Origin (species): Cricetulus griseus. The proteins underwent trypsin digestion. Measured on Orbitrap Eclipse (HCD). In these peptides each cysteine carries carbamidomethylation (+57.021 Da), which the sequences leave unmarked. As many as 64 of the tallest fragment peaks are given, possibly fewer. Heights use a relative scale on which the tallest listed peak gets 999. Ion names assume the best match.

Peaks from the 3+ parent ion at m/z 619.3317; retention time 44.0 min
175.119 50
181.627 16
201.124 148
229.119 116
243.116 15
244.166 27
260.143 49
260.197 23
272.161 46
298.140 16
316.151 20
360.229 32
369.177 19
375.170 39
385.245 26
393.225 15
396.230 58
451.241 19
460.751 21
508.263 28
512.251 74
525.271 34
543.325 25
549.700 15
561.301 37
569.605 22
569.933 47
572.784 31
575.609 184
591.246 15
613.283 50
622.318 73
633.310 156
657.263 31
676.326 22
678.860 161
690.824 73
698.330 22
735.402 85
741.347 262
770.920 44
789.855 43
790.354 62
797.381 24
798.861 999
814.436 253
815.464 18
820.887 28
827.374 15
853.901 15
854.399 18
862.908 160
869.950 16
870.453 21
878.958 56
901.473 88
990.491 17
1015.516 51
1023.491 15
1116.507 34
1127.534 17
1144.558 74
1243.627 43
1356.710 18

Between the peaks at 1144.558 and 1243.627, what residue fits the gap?
Gap 99.069: valine (V), residue mass 99.068.

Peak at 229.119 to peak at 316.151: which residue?
The gap comes to 87.032. The residue that fits is serine (S), residue mass 87.032.

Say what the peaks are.
175.119	y1 +R
561.301	y5
676.326	y6 +D
901.473	y8 +PK
451.241	y8^2+
1015.516	y9 +N
508.263	y9^2+
1144.558	y10 +E
572.784	y10^2+
1243.627	y11 +V
622.318	y11^2+
1356.710	y12 +L
678.860	y12^2+
735.402	y13^2+ +I
770.920	y14^2+ +A
814.436	y15^2+ +S
878.958	y16^2+ +E
229.119	b2 +VE
316.151	b3 +S
1127.534	y10-17
869.950	y16-18^2+
298.140	b3-18
369.177	b4-18
201.124	a2
272.161	int(SAI)
385.245	int(SAIL)
870.453	y16-18^2+ isotope

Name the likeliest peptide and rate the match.
#1 VESAILVENPKDEGTVR (99%)